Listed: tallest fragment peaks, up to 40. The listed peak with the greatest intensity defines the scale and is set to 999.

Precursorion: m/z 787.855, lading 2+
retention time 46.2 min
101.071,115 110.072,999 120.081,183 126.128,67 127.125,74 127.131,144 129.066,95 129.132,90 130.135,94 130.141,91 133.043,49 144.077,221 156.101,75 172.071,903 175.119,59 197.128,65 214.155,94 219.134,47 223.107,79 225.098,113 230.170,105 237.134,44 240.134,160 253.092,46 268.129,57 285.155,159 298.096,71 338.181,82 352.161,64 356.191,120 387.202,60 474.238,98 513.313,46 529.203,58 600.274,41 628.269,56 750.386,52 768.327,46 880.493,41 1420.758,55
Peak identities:
| m/z | ion |
|---|---|
| 101.071 | immonium Q |
| 110.072 | immonium H |
| 120.081 | immonium F |
| 133.043 | immonium C(cam) |
| 144.077 | a1 |
| 172.071 | b1 |
| 219.134 | y2 |
| 225.098 | int(HS) |
| 237.134 | int(HV) |
| 253.092 | int(DH) |
| 268.129 | b2-NH3 |
| 285.155 | b2 |
| 298.096 | int(C(cam)H) |
| 338.181 | y3-H2O |
| 352.161 | int(DHV) |
| 356.191 | y3 |
| 529.203 | int(FEDH) |
Call: (carb)-QIFEDHVFC(cam)HSL
Conf.: 90%
PTMs: carbamylation on the N-terminus and carbamidomethylation on C9
Monoisotopic mass: 1573.6984 Da
From protein: Calcium-binding and coiled-coil domain-containing protein 2 (CALCOCO2, Q13137)
Location: 435-446
Organism: Homo sapiens

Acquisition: Sample species: Homo sapiens. Experimental condition: strain: U1810; material: lung cancer cell line cells; time: 32 h after transfection; method: TMT-10plex, HiRIEF, Q Exactive. These are HCD spectra.